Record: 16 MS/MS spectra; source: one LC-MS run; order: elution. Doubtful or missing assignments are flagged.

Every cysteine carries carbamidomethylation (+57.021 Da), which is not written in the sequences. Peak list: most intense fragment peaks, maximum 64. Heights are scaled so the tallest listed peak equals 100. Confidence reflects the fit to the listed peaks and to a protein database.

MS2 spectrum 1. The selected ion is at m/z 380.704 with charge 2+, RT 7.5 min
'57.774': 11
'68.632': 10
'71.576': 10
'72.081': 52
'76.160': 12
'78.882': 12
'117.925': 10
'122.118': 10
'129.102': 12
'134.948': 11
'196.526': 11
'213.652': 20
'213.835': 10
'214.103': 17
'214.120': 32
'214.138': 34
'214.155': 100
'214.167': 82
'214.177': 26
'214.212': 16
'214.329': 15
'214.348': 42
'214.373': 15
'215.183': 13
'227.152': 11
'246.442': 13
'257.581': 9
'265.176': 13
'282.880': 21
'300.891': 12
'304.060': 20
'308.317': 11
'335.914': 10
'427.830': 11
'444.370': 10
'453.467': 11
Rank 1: unknown

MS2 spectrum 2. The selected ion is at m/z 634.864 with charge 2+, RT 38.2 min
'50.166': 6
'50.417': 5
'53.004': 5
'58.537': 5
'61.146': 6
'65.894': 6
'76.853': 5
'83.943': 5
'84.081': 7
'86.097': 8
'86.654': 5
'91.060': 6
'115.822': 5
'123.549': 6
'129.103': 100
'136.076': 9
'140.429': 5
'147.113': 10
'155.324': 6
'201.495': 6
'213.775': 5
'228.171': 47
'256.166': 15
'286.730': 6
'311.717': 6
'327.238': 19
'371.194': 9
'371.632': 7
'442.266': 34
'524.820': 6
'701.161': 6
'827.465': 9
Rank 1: NDVKAVVTPTPK
Confidence: 50%
Other candidates: none
Annotation: 84.081 -> imm(K-NH3) | 129.103 -> y1-H2O | 147.113 -> y1 | 442.266 -> y4 | 827.465 -> b8

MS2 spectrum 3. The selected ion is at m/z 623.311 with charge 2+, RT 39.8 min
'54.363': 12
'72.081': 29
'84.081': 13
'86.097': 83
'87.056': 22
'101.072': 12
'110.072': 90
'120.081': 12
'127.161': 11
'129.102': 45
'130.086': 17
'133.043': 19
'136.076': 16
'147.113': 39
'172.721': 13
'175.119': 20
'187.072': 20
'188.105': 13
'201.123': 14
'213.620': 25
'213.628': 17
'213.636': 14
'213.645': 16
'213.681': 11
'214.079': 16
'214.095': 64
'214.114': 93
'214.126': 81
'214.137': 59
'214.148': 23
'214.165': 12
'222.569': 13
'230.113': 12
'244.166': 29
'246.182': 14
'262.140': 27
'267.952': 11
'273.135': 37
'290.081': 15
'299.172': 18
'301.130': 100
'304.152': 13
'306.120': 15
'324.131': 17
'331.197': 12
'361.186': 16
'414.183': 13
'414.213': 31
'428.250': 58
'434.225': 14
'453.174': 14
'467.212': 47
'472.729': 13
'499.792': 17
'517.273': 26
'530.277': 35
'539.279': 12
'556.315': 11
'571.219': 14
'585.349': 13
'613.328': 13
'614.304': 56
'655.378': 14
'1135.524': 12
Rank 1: EGHEFIVTADK
Confidence: 70%
Other candidates: none
Annotation: 72.081 -> imm(V) | 84.081 -> imm(K-NH3) | 86.097 -> imm(L/I) | 110.072 -> imm(H) | 120.081 -> imm(F) | 129.102 -> y1-H2O | 130.086 -> y1-NH3 | 147.113 -> y1 | 187.072 -> b2 | 262.140 -> y2 | 306.120 -> b3-H2O | 324.131 -> b3 | 434.225 -> y4 | 453.174 -> b4 | 530.277 -> y9^2 | 614.304 -> parent-H2O^2

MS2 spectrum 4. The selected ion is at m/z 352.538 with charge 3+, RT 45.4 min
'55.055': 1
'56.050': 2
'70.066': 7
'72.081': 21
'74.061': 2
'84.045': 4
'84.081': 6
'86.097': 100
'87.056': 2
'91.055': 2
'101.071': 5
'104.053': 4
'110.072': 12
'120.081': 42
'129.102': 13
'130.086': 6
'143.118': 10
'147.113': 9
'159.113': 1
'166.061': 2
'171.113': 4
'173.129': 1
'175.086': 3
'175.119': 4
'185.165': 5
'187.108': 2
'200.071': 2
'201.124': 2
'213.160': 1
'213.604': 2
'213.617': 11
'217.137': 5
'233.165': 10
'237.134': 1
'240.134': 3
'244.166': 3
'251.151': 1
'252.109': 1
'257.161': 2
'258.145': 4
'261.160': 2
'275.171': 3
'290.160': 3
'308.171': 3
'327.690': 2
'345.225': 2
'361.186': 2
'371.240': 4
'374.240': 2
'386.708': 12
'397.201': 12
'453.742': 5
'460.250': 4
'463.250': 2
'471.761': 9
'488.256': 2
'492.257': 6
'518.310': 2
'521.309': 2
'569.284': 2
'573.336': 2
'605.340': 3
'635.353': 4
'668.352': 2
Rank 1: no confident match

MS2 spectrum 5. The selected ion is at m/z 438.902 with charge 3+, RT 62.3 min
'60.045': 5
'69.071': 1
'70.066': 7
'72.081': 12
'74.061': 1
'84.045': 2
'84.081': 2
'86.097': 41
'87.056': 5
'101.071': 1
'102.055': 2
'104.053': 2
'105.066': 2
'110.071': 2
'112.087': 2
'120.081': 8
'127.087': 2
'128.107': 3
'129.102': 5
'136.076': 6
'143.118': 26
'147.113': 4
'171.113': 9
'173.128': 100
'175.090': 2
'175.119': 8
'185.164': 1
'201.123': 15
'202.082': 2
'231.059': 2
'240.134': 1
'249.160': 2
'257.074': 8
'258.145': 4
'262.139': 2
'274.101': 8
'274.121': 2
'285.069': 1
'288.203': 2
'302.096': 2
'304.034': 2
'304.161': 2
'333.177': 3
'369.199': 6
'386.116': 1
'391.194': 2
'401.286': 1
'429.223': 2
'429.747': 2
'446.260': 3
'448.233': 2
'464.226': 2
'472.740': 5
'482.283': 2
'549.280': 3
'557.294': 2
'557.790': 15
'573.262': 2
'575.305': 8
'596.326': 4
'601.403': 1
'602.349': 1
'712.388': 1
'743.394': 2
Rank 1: unassigned

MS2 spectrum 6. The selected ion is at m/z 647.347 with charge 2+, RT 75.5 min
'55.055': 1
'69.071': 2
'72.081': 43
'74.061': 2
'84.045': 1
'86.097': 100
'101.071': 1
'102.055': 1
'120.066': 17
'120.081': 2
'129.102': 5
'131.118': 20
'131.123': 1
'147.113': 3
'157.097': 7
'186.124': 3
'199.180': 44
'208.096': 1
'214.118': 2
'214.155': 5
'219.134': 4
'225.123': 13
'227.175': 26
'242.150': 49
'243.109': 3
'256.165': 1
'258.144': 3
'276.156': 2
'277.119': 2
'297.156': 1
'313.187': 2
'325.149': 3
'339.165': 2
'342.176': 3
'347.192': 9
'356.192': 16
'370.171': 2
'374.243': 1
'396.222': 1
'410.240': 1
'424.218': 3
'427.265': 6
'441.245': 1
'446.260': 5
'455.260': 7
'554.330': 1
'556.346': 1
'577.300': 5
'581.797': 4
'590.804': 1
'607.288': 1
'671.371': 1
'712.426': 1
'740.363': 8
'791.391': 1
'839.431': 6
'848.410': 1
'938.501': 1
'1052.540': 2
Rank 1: no confident match

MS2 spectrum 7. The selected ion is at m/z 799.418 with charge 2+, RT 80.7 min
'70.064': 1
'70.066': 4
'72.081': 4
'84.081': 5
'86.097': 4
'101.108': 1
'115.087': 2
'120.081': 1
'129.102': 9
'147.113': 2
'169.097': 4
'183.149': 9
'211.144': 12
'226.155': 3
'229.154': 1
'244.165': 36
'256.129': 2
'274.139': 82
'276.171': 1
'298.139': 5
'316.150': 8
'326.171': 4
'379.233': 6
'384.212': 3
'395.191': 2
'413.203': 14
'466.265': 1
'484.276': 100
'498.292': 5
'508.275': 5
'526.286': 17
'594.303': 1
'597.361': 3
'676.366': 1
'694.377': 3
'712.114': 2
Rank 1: not identified

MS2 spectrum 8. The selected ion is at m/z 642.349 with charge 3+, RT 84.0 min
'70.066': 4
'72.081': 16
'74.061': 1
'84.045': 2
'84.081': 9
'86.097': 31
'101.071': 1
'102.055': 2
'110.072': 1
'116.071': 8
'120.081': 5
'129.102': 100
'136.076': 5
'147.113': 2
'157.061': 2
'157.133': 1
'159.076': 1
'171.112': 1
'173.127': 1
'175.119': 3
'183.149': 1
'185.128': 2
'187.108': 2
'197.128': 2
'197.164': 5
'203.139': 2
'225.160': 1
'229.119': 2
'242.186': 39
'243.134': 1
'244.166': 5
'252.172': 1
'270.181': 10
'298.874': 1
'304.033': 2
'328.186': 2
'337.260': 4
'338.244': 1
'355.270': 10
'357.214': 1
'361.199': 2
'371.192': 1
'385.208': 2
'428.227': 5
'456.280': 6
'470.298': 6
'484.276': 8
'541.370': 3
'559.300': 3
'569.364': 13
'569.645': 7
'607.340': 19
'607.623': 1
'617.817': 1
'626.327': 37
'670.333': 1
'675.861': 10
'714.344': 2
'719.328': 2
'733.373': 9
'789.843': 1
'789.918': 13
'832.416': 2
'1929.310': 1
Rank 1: unassigned

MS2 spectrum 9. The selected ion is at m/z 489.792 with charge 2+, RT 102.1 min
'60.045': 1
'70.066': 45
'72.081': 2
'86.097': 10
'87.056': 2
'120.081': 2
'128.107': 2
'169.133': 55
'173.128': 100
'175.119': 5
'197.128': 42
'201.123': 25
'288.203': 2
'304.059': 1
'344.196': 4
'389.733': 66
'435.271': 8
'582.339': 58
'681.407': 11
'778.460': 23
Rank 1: unassigned

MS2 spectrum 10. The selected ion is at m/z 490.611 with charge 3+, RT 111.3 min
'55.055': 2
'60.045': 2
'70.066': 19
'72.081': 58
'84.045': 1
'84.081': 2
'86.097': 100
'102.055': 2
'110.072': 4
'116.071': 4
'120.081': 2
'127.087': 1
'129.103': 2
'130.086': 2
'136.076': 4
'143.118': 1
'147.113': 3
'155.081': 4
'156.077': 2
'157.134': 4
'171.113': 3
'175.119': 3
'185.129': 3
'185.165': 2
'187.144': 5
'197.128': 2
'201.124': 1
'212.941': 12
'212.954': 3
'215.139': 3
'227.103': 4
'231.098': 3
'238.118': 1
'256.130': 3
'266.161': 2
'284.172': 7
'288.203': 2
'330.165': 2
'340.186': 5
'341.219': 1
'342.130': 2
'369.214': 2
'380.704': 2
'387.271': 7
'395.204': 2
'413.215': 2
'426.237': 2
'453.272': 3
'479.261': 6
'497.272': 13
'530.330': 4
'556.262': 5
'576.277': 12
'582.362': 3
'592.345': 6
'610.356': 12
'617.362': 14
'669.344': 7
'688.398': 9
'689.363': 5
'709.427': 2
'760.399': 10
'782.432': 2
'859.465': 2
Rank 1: not identified

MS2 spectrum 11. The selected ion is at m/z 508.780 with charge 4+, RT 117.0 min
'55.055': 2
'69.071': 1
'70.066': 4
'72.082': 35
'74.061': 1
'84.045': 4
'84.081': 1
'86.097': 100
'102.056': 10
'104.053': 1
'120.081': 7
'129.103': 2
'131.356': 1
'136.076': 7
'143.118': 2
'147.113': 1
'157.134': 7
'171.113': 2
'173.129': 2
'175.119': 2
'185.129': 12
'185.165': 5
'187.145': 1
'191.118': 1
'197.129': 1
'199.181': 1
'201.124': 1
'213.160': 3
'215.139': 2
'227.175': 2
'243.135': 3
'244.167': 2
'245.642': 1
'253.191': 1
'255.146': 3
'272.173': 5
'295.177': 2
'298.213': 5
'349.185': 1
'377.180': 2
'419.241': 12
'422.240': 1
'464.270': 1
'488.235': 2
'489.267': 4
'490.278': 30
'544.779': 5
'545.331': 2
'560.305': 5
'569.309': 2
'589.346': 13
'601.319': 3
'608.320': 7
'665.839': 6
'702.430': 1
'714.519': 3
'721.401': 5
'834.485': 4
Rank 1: no confident match

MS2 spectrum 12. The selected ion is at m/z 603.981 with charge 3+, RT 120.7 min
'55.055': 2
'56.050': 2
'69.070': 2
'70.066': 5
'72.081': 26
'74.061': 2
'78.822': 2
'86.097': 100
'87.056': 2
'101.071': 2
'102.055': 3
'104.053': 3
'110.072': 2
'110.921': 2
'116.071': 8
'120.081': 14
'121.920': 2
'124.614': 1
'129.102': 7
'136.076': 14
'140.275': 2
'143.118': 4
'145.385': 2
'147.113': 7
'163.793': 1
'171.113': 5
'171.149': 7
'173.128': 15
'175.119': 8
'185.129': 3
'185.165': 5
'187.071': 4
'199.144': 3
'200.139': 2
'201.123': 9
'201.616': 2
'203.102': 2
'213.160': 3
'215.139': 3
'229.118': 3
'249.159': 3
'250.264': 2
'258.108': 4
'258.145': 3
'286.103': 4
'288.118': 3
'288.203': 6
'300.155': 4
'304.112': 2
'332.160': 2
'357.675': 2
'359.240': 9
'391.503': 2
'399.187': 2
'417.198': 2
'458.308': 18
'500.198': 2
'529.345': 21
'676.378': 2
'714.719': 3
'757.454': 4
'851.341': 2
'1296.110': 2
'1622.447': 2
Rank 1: none found

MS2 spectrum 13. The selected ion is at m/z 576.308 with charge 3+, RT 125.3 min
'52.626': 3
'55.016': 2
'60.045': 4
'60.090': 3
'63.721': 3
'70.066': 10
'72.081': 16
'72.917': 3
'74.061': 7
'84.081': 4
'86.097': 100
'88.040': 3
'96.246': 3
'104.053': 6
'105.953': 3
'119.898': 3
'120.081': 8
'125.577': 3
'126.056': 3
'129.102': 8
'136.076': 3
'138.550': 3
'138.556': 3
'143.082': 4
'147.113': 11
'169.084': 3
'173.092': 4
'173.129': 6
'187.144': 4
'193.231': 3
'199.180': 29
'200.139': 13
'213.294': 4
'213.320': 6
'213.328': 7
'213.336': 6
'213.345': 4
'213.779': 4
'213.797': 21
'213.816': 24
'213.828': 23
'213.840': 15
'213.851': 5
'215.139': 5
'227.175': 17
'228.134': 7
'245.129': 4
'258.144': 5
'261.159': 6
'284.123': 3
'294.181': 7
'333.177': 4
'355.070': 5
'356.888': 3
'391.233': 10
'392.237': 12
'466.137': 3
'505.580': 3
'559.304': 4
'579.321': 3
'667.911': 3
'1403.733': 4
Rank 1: no confident match

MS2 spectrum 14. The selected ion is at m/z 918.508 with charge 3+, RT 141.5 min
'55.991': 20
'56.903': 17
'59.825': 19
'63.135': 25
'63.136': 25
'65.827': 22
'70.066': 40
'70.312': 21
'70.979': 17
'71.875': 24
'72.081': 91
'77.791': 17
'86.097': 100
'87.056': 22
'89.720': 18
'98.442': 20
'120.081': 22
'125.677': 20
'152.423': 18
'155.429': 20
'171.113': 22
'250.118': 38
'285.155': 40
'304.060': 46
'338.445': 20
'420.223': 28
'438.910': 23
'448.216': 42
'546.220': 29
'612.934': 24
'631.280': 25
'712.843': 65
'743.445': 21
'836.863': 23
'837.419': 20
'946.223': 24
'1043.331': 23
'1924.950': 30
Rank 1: unknown

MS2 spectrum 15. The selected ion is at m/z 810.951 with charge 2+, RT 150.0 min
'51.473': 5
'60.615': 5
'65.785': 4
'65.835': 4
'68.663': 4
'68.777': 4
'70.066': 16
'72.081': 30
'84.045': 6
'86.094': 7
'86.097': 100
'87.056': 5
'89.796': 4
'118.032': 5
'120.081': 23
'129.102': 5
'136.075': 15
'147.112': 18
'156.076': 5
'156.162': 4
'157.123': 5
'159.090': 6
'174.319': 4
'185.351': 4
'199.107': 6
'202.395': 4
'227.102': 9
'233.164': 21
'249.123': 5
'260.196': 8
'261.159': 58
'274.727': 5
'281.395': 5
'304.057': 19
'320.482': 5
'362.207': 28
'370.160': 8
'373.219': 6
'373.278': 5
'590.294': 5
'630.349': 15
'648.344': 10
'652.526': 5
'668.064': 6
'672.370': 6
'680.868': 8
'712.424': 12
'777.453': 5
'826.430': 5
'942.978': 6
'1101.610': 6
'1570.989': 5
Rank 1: KSGVPRSQIFICTK
Confidence: 35%
Other candidates: none
Annotation: 70.066 -> imm(P) | 72.081 -> imm(V) | 84.045 -> imm(Q-NH3) | 86.097 -> imm(L/I) | 120.081 -> imm(F) | 129.102 -> y1-H2O | 147.112 -> y1 | 199.107 -> b2-NH3 | 712.424 -> b7

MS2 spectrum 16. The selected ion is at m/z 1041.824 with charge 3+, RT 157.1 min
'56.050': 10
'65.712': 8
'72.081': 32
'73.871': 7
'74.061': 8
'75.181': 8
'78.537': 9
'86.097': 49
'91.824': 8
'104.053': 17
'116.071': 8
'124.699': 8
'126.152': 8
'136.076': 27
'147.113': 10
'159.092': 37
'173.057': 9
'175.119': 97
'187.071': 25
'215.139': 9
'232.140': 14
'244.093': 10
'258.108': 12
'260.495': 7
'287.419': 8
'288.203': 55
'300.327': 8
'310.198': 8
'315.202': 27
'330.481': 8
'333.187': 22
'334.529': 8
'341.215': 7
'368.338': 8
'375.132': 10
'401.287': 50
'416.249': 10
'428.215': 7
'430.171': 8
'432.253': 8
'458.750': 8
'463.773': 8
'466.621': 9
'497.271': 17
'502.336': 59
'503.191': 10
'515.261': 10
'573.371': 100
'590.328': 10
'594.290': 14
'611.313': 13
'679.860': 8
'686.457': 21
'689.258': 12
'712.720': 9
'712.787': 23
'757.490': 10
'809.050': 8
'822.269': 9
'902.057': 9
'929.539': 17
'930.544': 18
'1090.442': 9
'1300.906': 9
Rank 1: not identified

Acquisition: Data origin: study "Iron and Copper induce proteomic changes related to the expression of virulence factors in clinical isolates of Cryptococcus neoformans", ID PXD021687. Taxon: Cryptococcus neoformans VNI. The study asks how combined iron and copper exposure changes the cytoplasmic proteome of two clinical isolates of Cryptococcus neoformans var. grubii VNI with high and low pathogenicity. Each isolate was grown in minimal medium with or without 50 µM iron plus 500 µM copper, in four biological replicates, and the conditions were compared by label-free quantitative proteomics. Recorded for this sample: strain: clinical isolate 2807 (VNI); material: cytoplasmic protein extract of yeast cells; medium: minimal medium. Proteins were proteolysed with trypsin. MS used: Q Exactive HF.